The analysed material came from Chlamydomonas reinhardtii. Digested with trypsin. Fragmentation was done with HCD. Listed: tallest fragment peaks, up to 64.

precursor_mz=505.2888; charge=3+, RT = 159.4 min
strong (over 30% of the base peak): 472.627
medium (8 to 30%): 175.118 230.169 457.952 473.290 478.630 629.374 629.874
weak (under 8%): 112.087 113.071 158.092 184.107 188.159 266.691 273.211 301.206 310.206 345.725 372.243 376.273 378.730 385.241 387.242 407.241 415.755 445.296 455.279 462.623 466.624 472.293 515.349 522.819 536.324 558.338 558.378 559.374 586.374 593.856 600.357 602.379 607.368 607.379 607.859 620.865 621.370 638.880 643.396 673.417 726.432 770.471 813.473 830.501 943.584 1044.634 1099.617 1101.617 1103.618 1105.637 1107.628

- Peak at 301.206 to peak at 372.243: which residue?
  The gap comes to 71.037. The residue that fits is alanine (A), residue mass 71.037.

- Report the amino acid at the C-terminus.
  Arginine, written R.

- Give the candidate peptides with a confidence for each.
  (+229.16)-AATLGT(+79.97)ASK(+229.16)R, probability 99%

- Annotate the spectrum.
  * 112.087 = imm(R-17)
* 158.092 = y1-17
* 175.118 = y1
* 230.169 = whole tag
* 266.691 = y2^2
* 273.211 = a1
* 301.206 = b1
* 310.206 = y3^2
* 345.725 = y4^2
* 372.243 = b2
* 387.242 = y5-98^2
* 415.755 = y6-98^2
* 445.296 = a3
* 455.279 = b3-18
* 472.293 = y7-98^2
* 472.627 = prec-98^3
* 473.290 = b3
* 515.349 = y2-17
* 522.819 = y8-98^2
* 558.338 = y9-98^2
* 558.378 = a4
* 586.374 = b4
* 602.379 = y3-17
* 643.396 = b5
* 673.417 = y4-17
* 726.432 = b6-98
* 830.501 = y6-98
* 943.584 = y7-98
* 1044.634 = y8-98